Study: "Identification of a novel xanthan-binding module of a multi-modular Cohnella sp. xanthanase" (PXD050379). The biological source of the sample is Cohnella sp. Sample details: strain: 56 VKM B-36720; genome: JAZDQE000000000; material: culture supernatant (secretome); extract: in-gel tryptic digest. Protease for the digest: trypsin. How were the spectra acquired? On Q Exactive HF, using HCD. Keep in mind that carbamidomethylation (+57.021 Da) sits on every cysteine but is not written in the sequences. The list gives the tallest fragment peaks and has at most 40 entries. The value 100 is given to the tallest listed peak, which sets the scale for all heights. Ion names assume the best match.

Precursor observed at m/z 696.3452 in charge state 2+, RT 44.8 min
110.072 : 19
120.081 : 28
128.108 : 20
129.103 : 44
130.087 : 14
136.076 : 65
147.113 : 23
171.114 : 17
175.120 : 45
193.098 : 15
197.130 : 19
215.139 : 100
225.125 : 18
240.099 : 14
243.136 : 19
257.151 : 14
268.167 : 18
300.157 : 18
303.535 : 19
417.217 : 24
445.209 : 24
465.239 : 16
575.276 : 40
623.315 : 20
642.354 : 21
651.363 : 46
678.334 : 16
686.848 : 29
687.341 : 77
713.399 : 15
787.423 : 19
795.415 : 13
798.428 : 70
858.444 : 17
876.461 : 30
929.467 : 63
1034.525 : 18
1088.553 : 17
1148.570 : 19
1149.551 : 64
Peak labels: a2 215.139; precursor-H2O^2+ 687.341; y6 798.428; Y immonium 136.076; y9 1149.551; y7 929.467; y5 651.363; y1 175.120; y9^2+ 575.276; F immonium 120.081; b4-H2O 445.209; y10-NH3^2+ 623.315; b2 243.136; b2-H2O 225.125; b3 300.157; internal-IG 171.114; y7^2+ 465.239
Possible identities:
  EIGYMFGQYKR (prob. 0.99)
Molecular formula: C64H94N16O17S; Theoretical neutral mass: 1390.6704 Da; Precursor error: +3.9 ppm; Matched intensity: 61%; Bonds covered: 6 of 10; From protein: Glutamate dehydrogenase (DFP98_12724, A0A3D9IMD8); Position in protein: 183-193